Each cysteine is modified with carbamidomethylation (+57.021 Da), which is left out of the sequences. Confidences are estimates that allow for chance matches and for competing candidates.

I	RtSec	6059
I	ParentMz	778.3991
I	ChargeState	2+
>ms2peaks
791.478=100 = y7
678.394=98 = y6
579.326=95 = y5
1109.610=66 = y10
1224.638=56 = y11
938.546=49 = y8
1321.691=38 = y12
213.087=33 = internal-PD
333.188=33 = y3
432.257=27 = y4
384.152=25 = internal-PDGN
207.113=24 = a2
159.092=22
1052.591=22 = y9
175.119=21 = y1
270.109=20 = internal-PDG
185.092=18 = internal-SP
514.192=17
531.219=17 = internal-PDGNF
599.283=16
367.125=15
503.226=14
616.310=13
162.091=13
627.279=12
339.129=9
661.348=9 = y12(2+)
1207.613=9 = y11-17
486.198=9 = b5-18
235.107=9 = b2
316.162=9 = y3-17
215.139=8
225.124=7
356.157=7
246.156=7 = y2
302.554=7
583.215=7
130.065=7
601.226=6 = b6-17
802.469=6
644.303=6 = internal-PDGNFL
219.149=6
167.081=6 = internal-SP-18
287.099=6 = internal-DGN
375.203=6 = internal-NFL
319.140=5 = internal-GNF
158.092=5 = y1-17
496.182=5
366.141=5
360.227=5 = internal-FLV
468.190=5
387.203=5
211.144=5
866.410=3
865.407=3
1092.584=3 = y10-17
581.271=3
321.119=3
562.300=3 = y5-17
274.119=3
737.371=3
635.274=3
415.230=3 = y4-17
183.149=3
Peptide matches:
1) FSPDGNFLVFVSAR (confident, 99%)
Molecular formula: C73H106N18O20
Intensity explained: 78%
Bonds covered: 12 of 13
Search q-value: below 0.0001
Protein match: acylaminoacyl-peptidase (KK1_040596, A0A151R6E1)
Protein positions: 309-322

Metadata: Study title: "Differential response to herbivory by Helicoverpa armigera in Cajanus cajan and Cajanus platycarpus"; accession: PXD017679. Sample organism: Cajanus cajan. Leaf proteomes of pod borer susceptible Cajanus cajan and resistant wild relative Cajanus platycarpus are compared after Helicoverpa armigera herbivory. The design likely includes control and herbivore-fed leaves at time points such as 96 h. Sample details: material: leaf. Proteins were cut into peptides with trypsin. The data come from Q Exactive HF.